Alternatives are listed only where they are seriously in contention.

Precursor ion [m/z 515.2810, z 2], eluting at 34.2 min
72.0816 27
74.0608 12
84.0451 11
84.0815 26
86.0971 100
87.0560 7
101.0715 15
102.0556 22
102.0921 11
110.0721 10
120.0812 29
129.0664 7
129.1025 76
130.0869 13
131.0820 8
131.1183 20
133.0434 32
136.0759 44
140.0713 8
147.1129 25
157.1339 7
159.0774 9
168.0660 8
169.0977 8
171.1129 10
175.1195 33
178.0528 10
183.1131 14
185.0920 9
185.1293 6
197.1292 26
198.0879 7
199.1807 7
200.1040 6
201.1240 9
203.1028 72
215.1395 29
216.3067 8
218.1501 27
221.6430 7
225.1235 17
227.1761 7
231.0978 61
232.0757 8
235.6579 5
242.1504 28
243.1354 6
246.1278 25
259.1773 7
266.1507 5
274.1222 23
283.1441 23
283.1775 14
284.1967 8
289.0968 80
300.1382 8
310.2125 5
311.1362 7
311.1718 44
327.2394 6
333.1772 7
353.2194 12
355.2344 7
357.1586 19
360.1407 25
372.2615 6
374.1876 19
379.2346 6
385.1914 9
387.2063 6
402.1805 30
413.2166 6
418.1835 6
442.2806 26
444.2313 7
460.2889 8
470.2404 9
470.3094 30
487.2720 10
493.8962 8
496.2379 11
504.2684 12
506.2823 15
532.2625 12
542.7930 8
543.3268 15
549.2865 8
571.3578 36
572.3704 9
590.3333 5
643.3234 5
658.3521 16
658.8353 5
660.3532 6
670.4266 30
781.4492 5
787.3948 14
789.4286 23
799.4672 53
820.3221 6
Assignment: TEEVTPVVR
Est. probability: 98%
Competing matches: none found
PTMs: none | Calculated mass: 1028.5502 Da | Bonds covered: 5 of 8 | Source protein: threonine synthase (TS, D8LN21) | Location: 100-108
Labelled peaks: V immonium at 72.0816; a1 at 74.0608; E-H2O immonium at 84.0451; E immonium at 102.0556; y1 at 175.1195; a2 at 203.1028; b2 at 231.0978; y4 2+ at 235.6579; b3 at 360.1407; y4 at 470.3094; precursor-H2O 2+ at 506.2823; y5 at 571.3578; y6 at 670.4266; y7 at 799.4672

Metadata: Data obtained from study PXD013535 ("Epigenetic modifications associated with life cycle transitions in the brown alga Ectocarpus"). The sample is from Ectocarpus siliculosus. Conditions of this sample: strain: Ec32; material: histones from isolated nuclei; extract: acid-extracted histones, SDS-PAGE gel band, protease digest. The sample was digested using trypsin. Data were collected with HCD fragmentation on Q Exactive HF-X.